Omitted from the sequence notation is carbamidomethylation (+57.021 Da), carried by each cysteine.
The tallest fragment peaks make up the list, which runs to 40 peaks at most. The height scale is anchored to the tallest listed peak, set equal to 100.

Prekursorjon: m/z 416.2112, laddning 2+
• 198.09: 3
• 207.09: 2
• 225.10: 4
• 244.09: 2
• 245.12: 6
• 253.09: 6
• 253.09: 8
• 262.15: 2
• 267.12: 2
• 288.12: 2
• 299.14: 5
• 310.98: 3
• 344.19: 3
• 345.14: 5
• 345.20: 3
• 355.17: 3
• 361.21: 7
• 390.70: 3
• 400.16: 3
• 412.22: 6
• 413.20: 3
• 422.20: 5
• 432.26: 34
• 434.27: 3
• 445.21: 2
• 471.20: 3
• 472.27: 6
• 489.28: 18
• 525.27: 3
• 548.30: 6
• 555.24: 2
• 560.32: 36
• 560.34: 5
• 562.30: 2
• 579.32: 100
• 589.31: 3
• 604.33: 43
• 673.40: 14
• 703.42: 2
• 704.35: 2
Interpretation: DHFAVSR
How sure: 99%
Calculated mass: 830.4035 Da
Precursor mass error: +5.2 ppm
Explained intensity: 46%
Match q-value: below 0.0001
Organism: Brucella abortus
Matched peaks:
- 225.10: a2+
- 245.12: y2-NH3+
- 253.09: b2+
- 262.15: y2+
- 344.19: y3-NH3+
- 361.21: y3+
- 400.16: b3+
- 432.26: y4+
- 471.20: b4+
- 562.30: y5-NH3+
- 579.32: y5+

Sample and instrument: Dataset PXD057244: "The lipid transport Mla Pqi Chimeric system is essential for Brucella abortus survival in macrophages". Species: Brucella abortus. Cells lysed with DDM buffer and sonicated; avidin blocking; MpcA-StrepTag affinity purification on MagStrep XT beads; FASP tryptic digestion; LC-MS/MS on a timsTOF Pro. The peptides result from digestion with trypsin. Instrument for these spectra: timsTOF Pro.